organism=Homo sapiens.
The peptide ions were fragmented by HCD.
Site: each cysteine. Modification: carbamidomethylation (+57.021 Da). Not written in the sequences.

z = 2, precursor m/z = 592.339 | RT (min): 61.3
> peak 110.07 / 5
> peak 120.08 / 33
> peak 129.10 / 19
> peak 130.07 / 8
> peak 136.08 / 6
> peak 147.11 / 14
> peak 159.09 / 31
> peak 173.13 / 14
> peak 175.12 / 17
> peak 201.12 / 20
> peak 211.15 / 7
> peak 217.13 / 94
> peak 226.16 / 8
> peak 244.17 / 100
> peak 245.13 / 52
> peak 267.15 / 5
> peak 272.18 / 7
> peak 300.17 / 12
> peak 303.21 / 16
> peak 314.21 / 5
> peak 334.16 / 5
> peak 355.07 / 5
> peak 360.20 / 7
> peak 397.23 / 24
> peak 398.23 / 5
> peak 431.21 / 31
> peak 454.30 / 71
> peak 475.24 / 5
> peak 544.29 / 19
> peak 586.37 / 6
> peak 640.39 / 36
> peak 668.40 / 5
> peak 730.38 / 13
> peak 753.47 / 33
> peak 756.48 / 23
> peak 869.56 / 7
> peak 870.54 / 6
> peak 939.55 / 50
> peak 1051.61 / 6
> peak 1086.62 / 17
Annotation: y1 +K = 147.11; y2 +P = 244.17; y4 +PL = 454.30; y5 +W = 640.39; y6 +L = 753.47; y7 +W = 939.55; y8 +F = 1086.62; b2 +PF = 245.13; b3 +W = 431.21; b4 +L = 544.29; b5 +W = 730.38; y1-H2O = 129.10; y2-H2O = 226.16; a2 = 217.13; int PL = 211.15; int WL-CO = 272.18; int WL = 300.17; int FW = 334.16; int LWP = 397.23; F immonium = 120.08; W immonium = 159.09
Putative peptide: PFWLWPLPK 0.99
Cleavages seen: 7 of 8 | Precursor neutral mass: 1182.663 Da